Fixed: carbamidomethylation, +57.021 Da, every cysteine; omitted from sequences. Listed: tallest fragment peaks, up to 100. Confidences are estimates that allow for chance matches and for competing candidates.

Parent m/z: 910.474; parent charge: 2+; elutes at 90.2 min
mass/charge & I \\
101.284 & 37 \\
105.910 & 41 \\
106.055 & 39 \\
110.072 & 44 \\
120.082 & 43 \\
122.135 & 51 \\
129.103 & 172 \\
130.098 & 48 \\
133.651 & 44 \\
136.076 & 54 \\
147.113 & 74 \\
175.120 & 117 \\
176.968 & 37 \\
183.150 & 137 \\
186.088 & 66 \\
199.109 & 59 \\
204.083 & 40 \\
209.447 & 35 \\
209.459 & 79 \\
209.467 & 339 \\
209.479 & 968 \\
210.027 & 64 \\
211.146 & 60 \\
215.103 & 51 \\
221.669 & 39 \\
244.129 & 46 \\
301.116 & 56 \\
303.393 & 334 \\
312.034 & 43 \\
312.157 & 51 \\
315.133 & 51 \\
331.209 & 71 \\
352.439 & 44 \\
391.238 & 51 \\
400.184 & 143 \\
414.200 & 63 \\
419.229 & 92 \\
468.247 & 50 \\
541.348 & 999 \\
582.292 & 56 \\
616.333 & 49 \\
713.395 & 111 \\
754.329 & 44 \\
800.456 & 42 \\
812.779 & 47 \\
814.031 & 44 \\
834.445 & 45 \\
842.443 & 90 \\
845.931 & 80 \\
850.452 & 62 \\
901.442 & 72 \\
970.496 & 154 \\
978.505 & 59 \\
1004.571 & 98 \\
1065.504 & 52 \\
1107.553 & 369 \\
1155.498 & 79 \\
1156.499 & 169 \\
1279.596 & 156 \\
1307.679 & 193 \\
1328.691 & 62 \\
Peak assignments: 175.12 y1 | 331.21 y3 | 541.35 y5 | 842.44 y8 | 970.50 y9 | 1307.68 y12 | 215.10 b2 | 400.18 b4 | 713.40 b7 | 850.45 b8 | 978.51 b9 | 1107.55 b10 | 1279.60 b12 | 582.29 b6-H2O | 301.12 int DAN | 315.13 int QEG | 414.20 int DANI | 110.07 immonium H
Assignment: VDANISIHQEGDPLGVR (confidence 99%)
Modifications: none
Molecular formula: C77H126N24O27
Matched intensity: 41%
Backbone bonds with an ion: 10 of 16
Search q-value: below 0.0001
Organism: Drosophila melanogaster
Residues whose order the peaks leave open: V1-D2, A3-N4, S6-I7, G11-D12, P13-L14, G15-V16

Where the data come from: Sampled organism(s): Drosophila melanogaster. The protease used was trypsin. Peptide fragmentation: HCD.